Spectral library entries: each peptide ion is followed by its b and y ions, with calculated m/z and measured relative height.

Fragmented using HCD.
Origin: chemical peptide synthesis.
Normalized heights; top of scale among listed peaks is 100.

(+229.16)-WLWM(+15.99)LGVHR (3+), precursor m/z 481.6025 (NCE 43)
156.593|4 y2^2
175.119|56 y1
206.127|2 y3^2
234.638|2 y4^2
312.178|19 y2
411.246|13 y3
416.250|91 b1
468.268|64 y4
529.334|100 b2
581.352|38 y5
715.413|24 b3
728.387|2 y6
862.448|2 b4

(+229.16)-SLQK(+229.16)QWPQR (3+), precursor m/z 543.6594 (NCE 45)
175.119|100 y1
303.178|5 y2
317.202|47 b1
400.230|58 y3
430.286|37 b2
458.305|68 b4^2
522.334|65 b5^2
536.317|4 y6^2
558.345|39 b3
586.310|22 y4
600.346|4 y7^2
615.374|9 b6^2
656.888|4 y8^2
714.368|13 y5
727.930|6 b8^2
1071.626|6 y6
1199.685|2 y7

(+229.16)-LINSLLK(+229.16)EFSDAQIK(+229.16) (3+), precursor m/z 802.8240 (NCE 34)
343.254|16 b1
376.276|17 y1
456.338|9 b2
489.360|8 y2
570.381|5 b3
617.418|5 y3
620.923|10 b7^2
657.413|5 b4
685.445|13 b8^2
688.456|23 y4
758.979|6 b9^2
762.445|6 y9^2
770.497|7 b5
802.495|47 b10^2
803.482|100 y5
818.987|5 y10^2
860.008|30 b11^2
875.529|3 y11^2
883.581|6 b6
890.514|8 y6
895.527|5 b12^2
919.045|4 y12^2
959.556|13 b13^2
976.067|10 y13^2
1016.098|5 b14^2
1032.609|12 y14^2
1037.583|8 y7
1166.625|6 y8
1369.882|1 b8
1719.009|2 b11

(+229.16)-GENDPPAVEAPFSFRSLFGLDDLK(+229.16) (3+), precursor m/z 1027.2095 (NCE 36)
287.192|2 b1
376.276|9 y1
416.234|6 b2
489.360|24 y2
530.277|5 b3
604.387|10 y3
645.304|100 b4
719.414|2 y4
742.357|3 b5
832.498|1 y5
889.519|4 y6
910.447|3 b7
922.462|1 b15^2
936.017|2 y14^2
971.535|5 y15^2
1009.515|2 b8
1022.521|3 b17^2
1138.558|4 b9
1149.672|1 y8
1218.162|12 y20^2
1236.704|3 y9
1296.134|1 b22^2
1453.716|2 b12

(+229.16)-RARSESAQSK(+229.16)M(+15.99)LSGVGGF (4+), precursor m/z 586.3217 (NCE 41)
166.086|100 y1
223.108|32 y2
280.129|11 y3
307.208|2 b3^2
372.542|5 b8^3
386.271|1 b1
401.553|4 b9^3
415.246|6 b5^2
458.762|2 b6^2
494.280|5 b7^2
520.639|35 b10^3
558.310|6 b8^2
569.651|17 b11^3
601.826|2 b9^2
607.345|6 b12^3
636.356|7 b13^3
655.363|27 b14^3
688.386|3 b15^3
707.393|4 b16^3
726.400|2 b17^3

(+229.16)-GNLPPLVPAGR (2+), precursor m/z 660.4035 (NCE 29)
175.119|18 y1
232.140|2 y2
287.192|10 b1
306.695|2 y6^2
355.221|2 y7^2
400.230|40 y4
401.235|38 b2
403.748|4 y8^2
499.299|7 y5
514.319|100 b3
611.371|8 b4
612.383|3 y6
709.436|14 y7
806.488|93 y8
821.508|16 b6
919.572|11 y9
920.577|40 b7
1033.615|5 y10
1145.688|4 b10

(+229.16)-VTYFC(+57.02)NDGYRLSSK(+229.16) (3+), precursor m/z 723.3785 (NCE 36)
329.239|22 b1
376.276|9 y1
410.266|1 y5^2
430.286|12 b2
463.308|9 y2
491.798|1 y6^2
520.309|100 y7^2
550.340|22 y3
577.822|2 y8^2
593.350|14 b3
634.843|2 y9^2
663.424|18 y4
714.859|4 y10^2
740.418|12 b4
753.356|5 b10^2
788.393|6 y11^2
869.925|7 y12^2
896.930|2 b13^2
900.449|5 b5
920.448|24 y13^2
1014.492|3 b6
1039.610|5 y7
1129.519|29 b7
1186.540|5 b8
1349.603|2 b9
1428.710|2 y10
1575.779|1 y11

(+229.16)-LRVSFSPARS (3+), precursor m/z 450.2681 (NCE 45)
106.050|29 y1
215.624|14 y4^2
250.181|57 b2^2
262.151|9 y2
299.716|6 b3^2
333.188|17 y3
343.254|59 b1
416.766|26 b5^2
430.241|100 y4
460.282|77 b6^2
499.355|6 b2
508.808|13 b7^2
517.273|44 y5
544.327|10 b8^2
664.341|40 y6
685.456|6 b4
751.373|21 y7
850.442|11 y8
919.556|6 b6

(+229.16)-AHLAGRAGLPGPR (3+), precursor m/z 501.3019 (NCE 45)
175.119|60 y1
213.627|6 y4^2
219.637|14 b2^2
272.172|10 y2
276.179|11 b3^2
301.207|48 b1
311.697|6 b4^2
329.193|10 y3
340.208|3 b5^2
418.259|9 b6^2
426.246|49 y4
438.266|100 b2
453.777|2 b7^2
476.278|6 y10^2
482.288|24 b8^2
532.820|6 y11^2
538.830|15 b9^2
539.330|14 y5
551.350|19 b3
587.356|5 b10^2
596.352|17 y6
601.349|4 y12^2
615.867|7 b11^2
622.387|11 b4
667.389|26 y7
679.409|7 b5
835.510|1 b6
963.569|3 b8
1064.632|1 y11

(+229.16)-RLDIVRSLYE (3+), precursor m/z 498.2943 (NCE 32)
148.060|15 y1
193.639|5 b1^2
250.181|1 b2^2
307.695|100 b3^2
311.124|12 y2
364.237|2 b4^2
386.271|1 b1
413.771|2 b5^2
491.822|3 b6^2
535.338|3 b7^2
591.880|8 b8^2
614.382|1 b3
667.341|4 y5
673.411|6 b9^2
766.409|10 y6
879.493|45 y7
994.520|2 y8
1107.604|2 y9

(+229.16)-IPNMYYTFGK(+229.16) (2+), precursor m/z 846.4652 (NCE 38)
343.254|100 b1
376.276|16 y1
433.297|36 y2
440.307|2 b2
554.350|6 b3
580.366|23 y3
675.342|1 y9^2
681.413|24 y4
685.390|6 b4
844.477|18 y5
848.454|5 b5
1007.540|9 y6
1011.517|2 b6
1112.565|2 b7
1138.580|4 y7
1252.623|2 y8
1349.676|22 y9

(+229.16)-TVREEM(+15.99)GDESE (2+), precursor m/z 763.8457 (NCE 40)
148.060|61 y1
235.092|100 y2
331.218|33 b1
422.740|72 b5^2
430.286|39 b2
496.258|6 b6^2
582.282|72 b8^2
586.387|11 b3
646.803|22 b9^2
690.319|11 b10^2
715.430|6 b4
844.473|17 b5

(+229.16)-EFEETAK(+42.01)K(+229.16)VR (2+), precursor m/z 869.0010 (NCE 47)
175.119|57 y1
274.187|11 y2
359.213|100 b1
506.281|22 b2
631.445|3 y3
635.324|27 b3
764.366|27 b4
865.414|16 b5
872.588|6 y5
936.451|7 b6
973.636|4 y6
1102.678|4 y7
1106.557|3 b7